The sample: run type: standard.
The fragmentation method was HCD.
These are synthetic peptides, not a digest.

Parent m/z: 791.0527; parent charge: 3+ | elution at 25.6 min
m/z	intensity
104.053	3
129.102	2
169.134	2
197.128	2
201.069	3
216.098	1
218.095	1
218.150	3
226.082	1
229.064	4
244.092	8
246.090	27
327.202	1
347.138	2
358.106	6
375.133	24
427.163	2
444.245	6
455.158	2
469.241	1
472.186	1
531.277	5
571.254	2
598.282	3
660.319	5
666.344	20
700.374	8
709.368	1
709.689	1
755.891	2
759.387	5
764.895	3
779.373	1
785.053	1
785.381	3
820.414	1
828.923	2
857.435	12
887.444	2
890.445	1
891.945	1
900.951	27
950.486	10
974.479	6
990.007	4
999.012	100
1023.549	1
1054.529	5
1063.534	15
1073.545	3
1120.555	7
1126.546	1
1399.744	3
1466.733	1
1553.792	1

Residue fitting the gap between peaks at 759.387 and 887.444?
Gap 128.057: glutamine (Q), residue mass 128.059.

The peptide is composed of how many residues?
The peptide has 22 residues.

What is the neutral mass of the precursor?
Mass (neutral) 2370.136 Da, computed as (m/z − 1.00728) × 3.

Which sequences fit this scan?
MNEPVSGQEPTKVSQVESPEAK
Confidence: very strong, 99%

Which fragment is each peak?
999.01: y19²⁺, 900.95: y17²⁺, 246.09: b2, 375.13: b3, 666.34: y19³⁺, 1063.53: y20²⁺, 857.44: y16²⁺, 950.49: y18²⁺, 700.37: y13²⁺, 244.09: NE internal, 1120.56: y21²⁺, 974.48: y9, 358.11: b3-NH3, 444.25: y4, 531.28: y5, 1054.53: y20-H2O²⁺, 759.39: y7, 660.32: y6, 229.06: b2-NH3, 990.01: y19-H2O²⁺, 104.05: imm. M, 218.15: y2, 1399.74: y13, 785.38: prec-NH3³⁺, 1073.55: y10, 764.90: y14²⁺, 598.28: PVSGQE internal, 887.44: y8, 347.14: a3, 455.16: b4-NH3, 755.89: y14-H2O²⁺, 169.13: PV-CO internal, 571.25: b5, 828.92: y15²⁺, 129.10: y1-H2O, 197.13: PV internal, 226.08: NE-H2O internal, 218.10: a2, 216.10: SQ internal, 327.20: PTK internal, 785.05: prec-H2O³⁺, 891.95: y17-H2O²⁺, 469.24: PVSGQ internal, 472.19: b4, 820.41: y15-NH3²⁺